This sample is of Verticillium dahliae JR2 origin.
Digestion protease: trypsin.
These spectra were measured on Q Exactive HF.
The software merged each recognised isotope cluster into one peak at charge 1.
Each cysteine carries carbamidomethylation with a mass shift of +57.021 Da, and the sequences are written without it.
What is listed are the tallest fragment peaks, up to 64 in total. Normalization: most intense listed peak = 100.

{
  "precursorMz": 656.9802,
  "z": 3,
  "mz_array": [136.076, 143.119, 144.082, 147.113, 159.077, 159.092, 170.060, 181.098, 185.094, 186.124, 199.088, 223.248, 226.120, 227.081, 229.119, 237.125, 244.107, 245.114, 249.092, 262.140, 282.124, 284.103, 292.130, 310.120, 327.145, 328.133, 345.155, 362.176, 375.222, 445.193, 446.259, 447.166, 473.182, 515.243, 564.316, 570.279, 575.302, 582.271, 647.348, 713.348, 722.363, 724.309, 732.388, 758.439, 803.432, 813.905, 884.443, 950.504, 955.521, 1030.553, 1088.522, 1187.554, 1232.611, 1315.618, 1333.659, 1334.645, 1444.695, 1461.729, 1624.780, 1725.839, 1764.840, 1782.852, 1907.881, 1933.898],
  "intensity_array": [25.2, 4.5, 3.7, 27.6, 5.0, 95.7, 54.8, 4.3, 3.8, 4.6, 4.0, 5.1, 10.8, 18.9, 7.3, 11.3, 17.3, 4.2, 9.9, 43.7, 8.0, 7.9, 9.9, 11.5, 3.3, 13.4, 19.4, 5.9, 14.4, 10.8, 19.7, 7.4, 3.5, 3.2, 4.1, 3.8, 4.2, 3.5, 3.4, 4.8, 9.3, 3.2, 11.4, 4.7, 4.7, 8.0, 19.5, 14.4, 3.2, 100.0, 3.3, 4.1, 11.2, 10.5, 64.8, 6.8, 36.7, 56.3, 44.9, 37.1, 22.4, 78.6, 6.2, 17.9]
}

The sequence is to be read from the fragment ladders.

Precursor (3+) at m/z 656.9802: neutral mass 1967.919 Da.

In the y series, reading runs from the C-terminus and begins at water plus a proton (19.018):
y1 147.113: +128.095 = K
y2 262.140: +115.027 = D
y3 375.222: +113.082 = L/I
y4 446.259: +71.037 = A
y5 575.302: +129.043 = E
y 1030.553: +455.251 = a stretch that the mass alone does not identify
y 1232.611: +202.058 = a gap that could be A + M, or D + S
y 1333.659: +101.048 = T
y 1461.729: +128.070 = Q
y 1624.780: +163.051 = Y
y 1725.839: +101.059 = T
y 1782.852: +57.013 = G
Mass difference, last y ion to MH+: 186.07 = W

Series: b; read from: N-terminus; start: a proton (1.007):
b2 244.107: +243.100 = a gap that could be D + Q, or E + N, or G + W
b3 345.155: +101.048 = T

From these steps alone: WGTYQT(202.058 Da)(455.251 Da)EALDK. L = Leu or Ile.

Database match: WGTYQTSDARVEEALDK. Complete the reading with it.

202.058 = SD (calculated 202.059)
455.251 = ARVE (calculated 455.249)
Calculated mass 1967.922 Da; observed 1967.919 Da.

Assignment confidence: 99%
Fragment matches: 147.113 y1 | 262.140 y2 | 375.222 y3 | 446.259 y4 | 575.302 y5 | 1030.553 y9 | 1232.611 y11 | 1333.659 y12 | 1461.729 y13 | 1624.780 y14 | 1725.839 y15 | 1782.852 y16 | 244.107 b2 | 345.155 b3 | 245.114 y2-NH3 | 1444.695 y13-NH3 | 722.363 y13-H2O 2+ | 1764.840 y16-H2O | 327.145 b3-H2O | 159.077 int. GT | 229.119 int. VE | 292.130 int. YQ | 136.076 imm(Y) | 159.092 imm(W)